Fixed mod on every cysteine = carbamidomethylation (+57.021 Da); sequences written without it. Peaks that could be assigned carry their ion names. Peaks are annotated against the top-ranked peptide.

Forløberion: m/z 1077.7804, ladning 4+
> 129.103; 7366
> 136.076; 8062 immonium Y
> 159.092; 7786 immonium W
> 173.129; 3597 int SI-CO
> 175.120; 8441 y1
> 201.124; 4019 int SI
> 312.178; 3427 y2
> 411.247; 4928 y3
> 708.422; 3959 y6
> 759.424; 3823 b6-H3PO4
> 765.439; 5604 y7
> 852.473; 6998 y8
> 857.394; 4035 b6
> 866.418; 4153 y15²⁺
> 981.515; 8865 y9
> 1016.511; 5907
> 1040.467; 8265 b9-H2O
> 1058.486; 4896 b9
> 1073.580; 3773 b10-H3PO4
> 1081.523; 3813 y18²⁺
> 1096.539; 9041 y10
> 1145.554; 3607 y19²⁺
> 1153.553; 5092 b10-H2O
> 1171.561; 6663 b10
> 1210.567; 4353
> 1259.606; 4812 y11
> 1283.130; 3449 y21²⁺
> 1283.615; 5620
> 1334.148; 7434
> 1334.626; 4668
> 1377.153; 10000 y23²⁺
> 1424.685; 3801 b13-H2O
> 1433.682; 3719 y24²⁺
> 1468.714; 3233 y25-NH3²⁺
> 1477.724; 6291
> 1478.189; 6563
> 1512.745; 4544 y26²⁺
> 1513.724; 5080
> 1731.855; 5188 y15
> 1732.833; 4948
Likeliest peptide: KYS(ph)VWIGGSILASLSTFQQMWISKQEYDESGPSIVHR, probability 90%
Mods: phosphorylation on S3; Precursor mass error: +3.8 ppm; Backbone bonds with an ion: 19 of 36; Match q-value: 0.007; Order not shown by the fragments: K1-I6, G7-S9, A12-S13, S15-T16, F17-Q18, M20-I22, S23-E26, P32-I34

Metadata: Organism(s): Homo sapiens. Conditions of this sample: material: lens fiber cells; extract: urea-soluble fraction. The proteins underwent trypsin digestion. These are HCD spectra acquired on Q Exactive.